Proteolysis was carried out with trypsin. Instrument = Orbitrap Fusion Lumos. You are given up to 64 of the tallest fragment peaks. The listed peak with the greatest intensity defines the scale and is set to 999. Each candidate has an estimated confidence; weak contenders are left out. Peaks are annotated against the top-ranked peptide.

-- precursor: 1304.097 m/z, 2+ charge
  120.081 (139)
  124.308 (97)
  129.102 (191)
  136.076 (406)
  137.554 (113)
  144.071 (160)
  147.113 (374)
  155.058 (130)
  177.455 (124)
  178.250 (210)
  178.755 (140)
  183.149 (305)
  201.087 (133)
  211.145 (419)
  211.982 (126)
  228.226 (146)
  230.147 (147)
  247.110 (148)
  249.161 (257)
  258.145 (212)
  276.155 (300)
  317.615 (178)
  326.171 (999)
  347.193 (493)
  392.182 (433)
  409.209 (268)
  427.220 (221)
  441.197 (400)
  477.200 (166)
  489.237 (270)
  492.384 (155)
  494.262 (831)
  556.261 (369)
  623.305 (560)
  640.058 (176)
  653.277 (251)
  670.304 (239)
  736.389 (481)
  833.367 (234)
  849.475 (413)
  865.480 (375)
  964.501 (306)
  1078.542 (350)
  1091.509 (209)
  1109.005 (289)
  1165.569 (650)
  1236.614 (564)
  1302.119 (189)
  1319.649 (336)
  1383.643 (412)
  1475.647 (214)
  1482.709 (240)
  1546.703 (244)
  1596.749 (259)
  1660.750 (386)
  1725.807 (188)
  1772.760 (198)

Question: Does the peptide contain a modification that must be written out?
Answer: Yes, the peptide is modified: oxidation on M11.

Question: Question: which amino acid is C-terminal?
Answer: Residue: lysine (K).

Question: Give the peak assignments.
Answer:
147.113: y1 +K
276.155: y2 +E
347.193: y3 +A
494.262: y4 +F
623.305: y5 +E
736.389: y6 +L
849.475: y7 +L
964.501: y8 +D
1078.542: y9 +N
1165.569: y10 +S
1236.614: y11 +A
1383.643: y12 +M[Oxidation]
1546.703: y13 +Y
1660.750: y14 +N
392.182: b3 +LYD
489.237: b4 +P
129.102: y1-H2O
258.145: y2-H2O
1319.649: y12-CH4SO
1482.709: y13-CH4SO
1596.749: y14-CH4SO
1725.807: y15-CH4SO
1772.760: y15-NH3
249.161: a2
183.149: int(PL-CO)
201.087: int(AE)
211.145: int(PL)
326.171: int(DPL)
427.220: int(PLDT)
441.197: int(DPLD)
477.200: int(EFAE)
556.261: int(PLDTE)
670.304: int(PLDTEN)
120.081: imm(F)
136.076: imm(Y)

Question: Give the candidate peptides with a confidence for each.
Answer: {"LYDPLDTENYM[Oxidation]ASNDLLEFAEK": "99%"}